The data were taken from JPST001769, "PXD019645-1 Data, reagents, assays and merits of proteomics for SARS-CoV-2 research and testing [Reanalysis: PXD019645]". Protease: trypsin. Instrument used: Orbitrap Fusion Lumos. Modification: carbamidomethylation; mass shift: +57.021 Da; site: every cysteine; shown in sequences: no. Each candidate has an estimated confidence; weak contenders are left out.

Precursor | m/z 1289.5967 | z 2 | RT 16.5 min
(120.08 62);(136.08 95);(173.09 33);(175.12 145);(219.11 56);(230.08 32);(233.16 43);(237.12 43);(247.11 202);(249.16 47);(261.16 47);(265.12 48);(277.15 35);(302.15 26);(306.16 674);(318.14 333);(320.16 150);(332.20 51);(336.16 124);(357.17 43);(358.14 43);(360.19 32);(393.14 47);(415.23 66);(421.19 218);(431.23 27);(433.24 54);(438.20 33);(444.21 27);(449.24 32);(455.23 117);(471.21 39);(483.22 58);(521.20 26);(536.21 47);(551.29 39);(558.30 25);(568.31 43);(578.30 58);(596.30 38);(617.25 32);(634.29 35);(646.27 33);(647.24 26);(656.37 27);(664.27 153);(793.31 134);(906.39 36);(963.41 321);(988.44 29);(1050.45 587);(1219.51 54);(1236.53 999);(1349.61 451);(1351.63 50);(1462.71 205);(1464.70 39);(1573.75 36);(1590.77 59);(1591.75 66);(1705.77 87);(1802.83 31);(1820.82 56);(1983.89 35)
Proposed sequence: YTAFLYNDQLIWSGLEQDDMR
ID confidence: firm, 99%
Other contenders: none close
Mods: none; Molecular formula: C116H168N28O37S; Explained intensity: 90%
Peak identities:
ion	m/z
y1	175.12
y2	306.16
y3	421.19
y4	536.21
y5	664.27
y6	793.31
y7	906.39
y8	963.41
y9	1050.45
y10	1236.53
y11	1349.61
y12	1462.71
y13	1590.77
y14	1705.77
b2	265.12
b3	336.16
b4	483.22
b5	596.30
b8	988.44
y5-H2O	646.27
y5-NH3	647.24
y10-NH3	1219.51
y13-NH3	1573.75
y15-NH3	1802.83
b2-H2O	247.11
b3-H2O	318.14
b5-H2O	578.30
a2	237.12
a4	455.23
a5	568.31
internal TA	173.09
internal AF	219.11
internal ND	230.08
internal FL-CO	233.16
internal LY-CO	249.16
internal FL	261.16
internal LY	277.15
internal TAF-H2O	302.15
internal TAF	320.16
internal AFL	332.20
internal DQL	357.17
internal NDQ	358.14
internal YND	393.14
internal TAFL	433.24
internal YNDQ	521.20
imm. F	120.08
imm. Y	136.08